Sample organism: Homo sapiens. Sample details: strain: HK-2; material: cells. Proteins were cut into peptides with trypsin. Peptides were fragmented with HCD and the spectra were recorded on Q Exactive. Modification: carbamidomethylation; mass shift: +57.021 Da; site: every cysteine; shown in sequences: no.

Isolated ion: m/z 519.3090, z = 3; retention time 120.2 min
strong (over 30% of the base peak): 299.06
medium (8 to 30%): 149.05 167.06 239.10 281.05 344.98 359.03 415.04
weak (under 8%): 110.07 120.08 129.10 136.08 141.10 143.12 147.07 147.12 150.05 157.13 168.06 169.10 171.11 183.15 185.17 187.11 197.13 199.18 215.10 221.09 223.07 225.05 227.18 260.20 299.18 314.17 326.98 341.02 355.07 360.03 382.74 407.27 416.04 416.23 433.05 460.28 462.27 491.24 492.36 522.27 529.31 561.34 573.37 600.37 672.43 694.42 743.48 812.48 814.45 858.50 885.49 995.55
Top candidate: APPPVVSSGPFLFIK [0.75]; something else [0.25]
Assignments: 407.27 = y3, 129.10 = y1-H2O, 120.08 = immonium F, 169.10 = b2, 462.27 = b5, 260.20 = y2, 147.12 = y1, 995.55 = y9, 141.10 = a2, 561.34 = b6, 382.74 = y6 2+, 694.42 = y13 2+